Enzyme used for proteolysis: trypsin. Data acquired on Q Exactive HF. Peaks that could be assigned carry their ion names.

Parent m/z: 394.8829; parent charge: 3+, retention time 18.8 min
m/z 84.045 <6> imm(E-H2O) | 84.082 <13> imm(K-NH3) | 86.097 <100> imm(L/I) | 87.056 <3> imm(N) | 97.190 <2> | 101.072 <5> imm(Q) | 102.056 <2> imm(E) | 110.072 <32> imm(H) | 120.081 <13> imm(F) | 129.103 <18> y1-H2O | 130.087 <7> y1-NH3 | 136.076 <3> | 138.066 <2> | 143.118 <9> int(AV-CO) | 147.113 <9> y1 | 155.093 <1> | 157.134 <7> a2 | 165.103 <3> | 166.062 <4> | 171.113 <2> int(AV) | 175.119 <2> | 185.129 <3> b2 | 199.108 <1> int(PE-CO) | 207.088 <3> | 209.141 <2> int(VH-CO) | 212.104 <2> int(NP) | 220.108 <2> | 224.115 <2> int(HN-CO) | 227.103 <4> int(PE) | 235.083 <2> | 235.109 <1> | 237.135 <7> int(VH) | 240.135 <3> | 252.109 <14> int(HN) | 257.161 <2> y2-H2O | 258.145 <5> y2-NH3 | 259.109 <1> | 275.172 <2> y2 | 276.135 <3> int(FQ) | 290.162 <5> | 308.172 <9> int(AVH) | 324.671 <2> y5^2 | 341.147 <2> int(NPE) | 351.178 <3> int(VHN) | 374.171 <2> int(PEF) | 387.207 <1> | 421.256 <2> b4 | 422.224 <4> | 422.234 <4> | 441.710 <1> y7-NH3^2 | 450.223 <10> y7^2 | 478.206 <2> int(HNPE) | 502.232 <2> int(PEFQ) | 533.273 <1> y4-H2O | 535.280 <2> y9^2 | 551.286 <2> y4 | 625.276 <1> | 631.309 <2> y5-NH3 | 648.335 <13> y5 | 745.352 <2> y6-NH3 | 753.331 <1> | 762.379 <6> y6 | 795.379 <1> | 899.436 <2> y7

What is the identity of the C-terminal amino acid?
Lysine, K.

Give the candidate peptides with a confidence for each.
* IAVHNPEFQK, probability 99%

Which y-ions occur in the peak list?
y1, y2, y4, y5, y6, y7 and y9.

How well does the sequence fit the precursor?
Calc. m/z 394.8804, error +6.4 ppm.